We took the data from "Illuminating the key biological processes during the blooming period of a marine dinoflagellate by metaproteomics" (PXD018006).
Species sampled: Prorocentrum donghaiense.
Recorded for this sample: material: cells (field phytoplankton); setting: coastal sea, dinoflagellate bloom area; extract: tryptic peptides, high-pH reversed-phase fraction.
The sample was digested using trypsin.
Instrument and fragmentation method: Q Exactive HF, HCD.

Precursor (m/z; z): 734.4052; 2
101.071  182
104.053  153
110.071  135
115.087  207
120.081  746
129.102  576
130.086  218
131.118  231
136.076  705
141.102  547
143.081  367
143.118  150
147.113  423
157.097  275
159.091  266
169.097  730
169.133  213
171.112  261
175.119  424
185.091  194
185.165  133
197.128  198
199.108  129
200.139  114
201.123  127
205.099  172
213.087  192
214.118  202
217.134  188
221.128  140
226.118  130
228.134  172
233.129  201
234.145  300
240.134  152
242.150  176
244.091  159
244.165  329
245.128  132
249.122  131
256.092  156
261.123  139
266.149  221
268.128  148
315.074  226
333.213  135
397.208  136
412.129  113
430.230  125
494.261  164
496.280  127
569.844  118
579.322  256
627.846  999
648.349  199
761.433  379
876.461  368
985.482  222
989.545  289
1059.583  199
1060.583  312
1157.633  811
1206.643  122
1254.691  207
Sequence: AAAPPALDLTMQLR, 0.99
Modifications: none | Molecular formula: C64H110N18O19S | Precursor error: +2.9 ppm | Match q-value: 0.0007 | Neutral mass: 1466.796 Da | Stretches of unproven order: T10-L13
Identified fragments:
- 101.07: Imm-Q
- 104.05: Imm-M
- 115.09: a2
- 143.08: b2
- 175.12: y1
- 214.12: b3
- 240.13: int(AAP)
- 266.15: int(APP)
- 397.21: int(PALD)
- 494.26: int(PPALD)
- 579.32: y10 2+
- 627.85: y11 2+
- 648.35: y5
- 761.43: y6
- 876.46: y7
- 989.55: y8
- 1060.58: y9
- 1157.63: y10
- 1254.69: y11